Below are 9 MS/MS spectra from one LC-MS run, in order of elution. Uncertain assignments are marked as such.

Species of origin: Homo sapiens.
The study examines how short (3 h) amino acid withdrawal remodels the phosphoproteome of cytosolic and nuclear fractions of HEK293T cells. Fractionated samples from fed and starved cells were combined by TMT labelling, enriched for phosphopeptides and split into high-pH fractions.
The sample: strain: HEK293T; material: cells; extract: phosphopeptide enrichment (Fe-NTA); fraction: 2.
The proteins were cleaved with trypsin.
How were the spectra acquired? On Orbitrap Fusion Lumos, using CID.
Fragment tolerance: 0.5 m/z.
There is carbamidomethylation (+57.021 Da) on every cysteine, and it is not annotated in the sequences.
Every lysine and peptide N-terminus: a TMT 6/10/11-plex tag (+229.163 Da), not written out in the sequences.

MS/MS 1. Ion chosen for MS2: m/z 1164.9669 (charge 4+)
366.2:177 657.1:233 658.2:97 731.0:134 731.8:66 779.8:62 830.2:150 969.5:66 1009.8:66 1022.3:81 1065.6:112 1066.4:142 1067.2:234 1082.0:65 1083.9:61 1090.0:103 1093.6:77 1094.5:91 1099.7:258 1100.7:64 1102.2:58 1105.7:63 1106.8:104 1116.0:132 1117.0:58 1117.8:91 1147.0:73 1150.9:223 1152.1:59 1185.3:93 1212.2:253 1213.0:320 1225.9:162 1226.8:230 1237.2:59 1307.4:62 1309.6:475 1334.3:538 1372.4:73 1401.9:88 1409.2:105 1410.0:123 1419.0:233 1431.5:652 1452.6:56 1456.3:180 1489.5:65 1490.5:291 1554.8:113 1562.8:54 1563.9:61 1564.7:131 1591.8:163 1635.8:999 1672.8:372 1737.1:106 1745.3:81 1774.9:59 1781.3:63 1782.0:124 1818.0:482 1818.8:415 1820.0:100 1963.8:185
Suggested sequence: unassigned

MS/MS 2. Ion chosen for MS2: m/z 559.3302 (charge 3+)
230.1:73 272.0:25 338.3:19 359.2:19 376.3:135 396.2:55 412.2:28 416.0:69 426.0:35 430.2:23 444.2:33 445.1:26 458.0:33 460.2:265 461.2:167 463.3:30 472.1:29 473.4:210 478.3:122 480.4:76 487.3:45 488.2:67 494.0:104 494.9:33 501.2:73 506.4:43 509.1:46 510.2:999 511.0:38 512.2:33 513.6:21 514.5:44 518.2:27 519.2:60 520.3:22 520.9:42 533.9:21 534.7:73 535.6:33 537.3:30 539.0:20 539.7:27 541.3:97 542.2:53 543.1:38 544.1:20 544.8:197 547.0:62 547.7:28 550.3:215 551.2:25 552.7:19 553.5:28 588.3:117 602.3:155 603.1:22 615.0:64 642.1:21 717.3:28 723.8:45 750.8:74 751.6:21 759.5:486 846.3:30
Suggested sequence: ETEEQKPK
Posterior probability: 70%
Fragment assignments:
b1 359.2
y1 376.3
b2 460.2
y2 473.4
y5^2 544.8
b6^2 602.3
b5 846.3

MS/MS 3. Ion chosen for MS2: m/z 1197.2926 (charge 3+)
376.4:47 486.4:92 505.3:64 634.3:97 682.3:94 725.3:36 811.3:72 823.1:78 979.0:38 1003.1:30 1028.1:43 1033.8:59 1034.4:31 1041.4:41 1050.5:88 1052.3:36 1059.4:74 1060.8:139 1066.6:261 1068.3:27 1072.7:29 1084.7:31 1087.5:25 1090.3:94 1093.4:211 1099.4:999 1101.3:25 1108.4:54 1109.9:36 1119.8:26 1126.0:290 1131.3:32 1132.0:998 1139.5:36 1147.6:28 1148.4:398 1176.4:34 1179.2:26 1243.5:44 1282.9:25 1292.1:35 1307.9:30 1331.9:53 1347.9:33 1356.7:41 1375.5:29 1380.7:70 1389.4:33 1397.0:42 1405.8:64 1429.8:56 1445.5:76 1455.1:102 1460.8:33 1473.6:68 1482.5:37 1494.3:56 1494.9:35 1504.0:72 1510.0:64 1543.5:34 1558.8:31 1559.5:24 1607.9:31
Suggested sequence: no peptide assigned

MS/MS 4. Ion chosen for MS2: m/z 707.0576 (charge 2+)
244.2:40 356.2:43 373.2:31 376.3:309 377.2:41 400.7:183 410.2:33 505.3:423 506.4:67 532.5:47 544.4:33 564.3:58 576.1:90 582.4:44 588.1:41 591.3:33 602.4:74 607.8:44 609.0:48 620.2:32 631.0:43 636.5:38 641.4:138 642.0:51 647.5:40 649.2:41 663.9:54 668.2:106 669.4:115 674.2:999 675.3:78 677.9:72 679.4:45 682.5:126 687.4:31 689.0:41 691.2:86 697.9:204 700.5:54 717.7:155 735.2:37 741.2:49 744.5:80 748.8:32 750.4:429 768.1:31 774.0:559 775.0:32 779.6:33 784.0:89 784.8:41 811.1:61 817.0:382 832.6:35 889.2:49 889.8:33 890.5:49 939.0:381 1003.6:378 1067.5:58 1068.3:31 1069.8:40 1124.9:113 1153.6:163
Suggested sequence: not identified

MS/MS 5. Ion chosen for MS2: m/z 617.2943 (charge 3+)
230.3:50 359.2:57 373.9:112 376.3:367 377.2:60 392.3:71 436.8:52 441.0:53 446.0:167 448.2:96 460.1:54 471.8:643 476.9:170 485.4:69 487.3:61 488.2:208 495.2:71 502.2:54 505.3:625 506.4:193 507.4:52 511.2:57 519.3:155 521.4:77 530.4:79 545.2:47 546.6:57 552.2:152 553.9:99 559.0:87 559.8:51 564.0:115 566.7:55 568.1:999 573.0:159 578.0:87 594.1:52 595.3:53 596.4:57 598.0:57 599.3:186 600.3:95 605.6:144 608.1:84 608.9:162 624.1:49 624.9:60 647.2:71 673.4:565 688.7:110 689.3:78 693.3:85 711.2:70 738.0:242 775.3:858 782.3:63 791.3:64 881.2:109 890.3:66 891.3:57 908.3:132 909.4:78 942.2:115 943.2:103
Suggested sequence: AMTTLNIQY[+79.9663]GDSAR
Posterior probability: 15%
Competing matches: AMTT[+79.9663]LNIQYGDSAR (10%); AMT[+79.9663]TLNIQYGDSAR (5%)
Fragment assignments for the leading candidate:
y4 448.2
y5-H2O 487.3
y5-NH3 or b7^2 488.2
y8^2 495.2
y5 or a3 505.3
y9^2 or b8^2 552.2
y10^2 608.9
b9^2 673.4
y13^2 775.3

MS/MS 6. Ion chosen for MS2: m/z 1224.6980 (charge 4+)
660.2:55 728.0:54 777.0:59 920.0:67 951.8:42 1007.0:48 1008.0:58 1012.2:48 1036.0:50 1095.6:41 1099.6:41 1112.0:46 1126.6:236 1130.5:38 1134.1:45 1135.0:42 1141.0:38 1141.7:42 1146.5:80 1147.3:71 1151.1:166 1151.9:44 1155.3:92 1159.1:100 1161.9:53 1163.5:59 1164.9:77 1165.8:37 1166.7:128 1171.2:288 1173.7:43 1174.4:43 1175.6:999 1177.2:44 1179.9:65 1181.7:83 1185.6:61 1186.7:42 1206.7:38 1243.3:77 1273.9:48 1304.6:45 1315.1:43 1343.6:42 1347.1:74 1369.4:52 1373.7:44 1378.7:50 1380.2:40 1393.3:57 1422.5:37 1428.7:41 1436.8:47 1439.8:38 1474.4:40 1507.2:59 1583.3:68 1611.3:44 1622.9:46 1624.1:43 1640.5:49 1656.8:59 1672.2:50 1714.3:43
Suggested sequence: no confident match

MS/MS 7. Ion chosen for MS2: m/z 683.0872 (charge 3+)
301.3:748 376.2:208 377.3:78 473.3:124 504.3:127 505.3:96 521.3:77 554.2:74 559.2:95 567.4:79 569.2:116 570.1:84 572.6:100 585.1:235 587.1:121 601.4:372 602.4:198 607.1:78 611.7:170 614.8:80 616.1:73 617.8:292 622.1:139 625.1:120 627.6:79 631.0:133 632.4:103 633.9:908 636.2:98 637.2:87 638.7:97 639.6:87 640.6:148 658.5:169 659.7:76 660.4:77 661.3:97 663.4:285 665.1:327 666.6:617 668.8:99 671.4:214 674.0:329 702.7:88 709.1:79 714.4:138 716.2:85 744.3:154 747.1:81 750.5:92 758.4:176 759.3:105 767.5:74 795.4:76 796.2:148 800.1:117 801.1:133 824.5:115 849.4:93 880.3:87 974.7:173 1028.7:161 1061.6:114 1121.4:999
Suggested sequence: unidentified

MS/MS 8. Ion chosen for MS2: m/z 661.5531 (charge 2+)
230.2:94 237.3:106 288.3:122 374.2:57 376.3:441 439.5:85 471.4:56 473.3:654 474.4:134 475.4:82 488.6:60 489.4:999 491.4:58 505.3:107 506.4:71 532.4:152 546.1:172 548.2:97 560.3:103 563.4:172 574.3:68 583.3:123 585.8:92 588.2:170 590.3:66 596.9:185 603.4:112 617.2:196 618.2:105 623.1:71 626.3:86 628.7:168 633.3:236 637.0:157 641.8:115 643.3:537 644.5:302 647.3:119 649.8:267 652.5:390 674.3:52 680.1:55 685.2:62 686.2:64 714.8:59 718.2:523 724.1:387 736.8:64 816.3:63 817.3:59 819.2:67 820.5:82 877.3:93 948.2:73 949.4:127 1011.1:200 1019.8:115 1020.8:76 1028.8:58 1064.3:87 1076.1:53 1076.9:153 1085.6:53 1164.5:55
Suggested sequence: none found

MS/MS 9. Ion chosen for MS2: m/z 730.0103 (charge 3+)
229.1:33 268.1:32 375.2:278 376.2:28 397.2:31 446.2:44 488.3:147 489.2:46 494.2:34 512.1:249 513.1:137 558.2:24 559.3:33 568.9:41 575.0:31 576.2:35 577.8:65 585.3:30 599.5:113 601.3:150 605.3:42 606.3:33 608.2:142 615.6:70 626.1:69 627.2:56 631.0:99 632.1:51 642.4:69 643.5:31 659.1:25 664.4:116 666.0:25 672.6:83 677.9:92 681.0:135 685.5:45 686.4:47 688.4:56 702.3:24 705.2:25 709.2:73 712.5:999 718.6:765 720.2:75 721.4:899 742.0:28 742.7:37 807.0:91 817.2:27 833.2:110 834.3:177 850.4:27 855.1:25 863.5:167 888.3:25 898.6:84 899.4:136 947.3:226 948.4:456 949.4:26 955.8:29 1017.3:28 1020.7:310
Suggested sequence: none found